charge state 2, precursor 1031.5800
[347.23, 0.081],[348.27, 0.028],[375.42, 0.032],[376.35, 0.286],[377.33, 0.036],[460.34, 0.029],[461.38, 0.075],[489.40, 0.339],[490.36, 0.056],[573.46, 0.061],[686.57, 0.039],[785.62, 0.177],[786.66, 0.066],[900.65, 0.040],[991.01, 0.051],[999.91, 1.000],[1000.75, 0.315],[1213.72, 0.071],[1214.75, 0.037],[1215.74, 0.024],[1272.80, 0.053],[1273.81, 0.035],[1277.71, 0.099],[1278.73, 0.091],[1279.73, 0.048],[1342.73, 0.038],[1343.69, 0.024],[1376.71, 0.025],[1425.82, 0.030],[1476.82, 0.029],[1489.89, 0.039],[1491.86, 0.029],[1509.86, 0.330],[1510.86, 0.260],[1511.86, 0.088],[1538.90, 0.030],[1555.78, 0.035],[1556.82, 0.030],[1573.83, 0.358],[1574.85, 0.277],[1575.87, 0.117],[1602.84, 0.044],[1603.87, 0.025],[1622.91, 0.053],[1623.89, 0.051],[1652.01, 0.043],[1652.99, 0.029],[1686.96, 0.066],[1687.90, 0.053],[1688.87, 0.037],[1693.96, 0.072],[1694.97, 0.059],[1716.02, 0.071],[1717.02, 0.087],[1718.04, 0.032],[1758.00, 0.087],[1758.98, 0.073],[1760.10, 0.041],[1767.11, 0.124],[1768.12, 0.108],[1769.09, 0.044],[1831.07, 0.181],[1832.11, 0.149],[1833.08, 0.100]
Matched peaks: 347.23 is y3 +N[Deamidated]GR, 460.34 is y4 +I, 573.46 is y5 +L, 686.57 is y6 +I, 785.62 is y7 +V, 900.65 is y8 +D, 1272.80 is y12, 1476.82 is y14 +GM[Oxidation], 1573.83 is y15 +P, 1686.96 is y16 +L, 376.35 is b1 +[iTRAQ8plex]-A, 489.40 is b2 +L, 1277.71 is b10, 1376.71 is b11 +V, 1489.89 is b12 +I, 1602.84 is b13 +L, 1716.02 is b14 +I, 1831.07 is b15 +N[Deamidated], 1555.78 is y15-18, 461.38 is a2, 377.33 is b1 iso1, 490.36 is b2 iso1, 786.66 is y7 iso1, 1273.81 is y12 iso1, 1278.73 is b10 iso1, 1574.85 is y15 iso1, 1603.87 is b13 iso1, 1687.90 is y16 iso1, 1717.02 is b14 iso1, 1832.11 is b15 iso1
Call: [iTRAQ8plex]-ALPGM[Oxidation]GTTIDVILIN[Deamidated]GR
P(correct): 80%
Lower-ranked matches: [iTRAQ8plex]-ALP[Oxidation]GMGTTIDVILIN[Deamidated]GR (confidence 15%)
Precursor neutral mass: 2061.145 Da

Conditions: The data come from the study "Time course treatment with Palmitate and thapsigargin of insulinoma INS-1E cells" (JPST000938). Material from Rattus rattus was analysed. Sample conditions: material: INS-1E insulinoma cells; strain: INS-1E. Digestion was done with trypsin. Fragmentation by CID; spectra measured on LTQ Orbitrap Velos. Fragment m/z values are accurate only to about 0.5.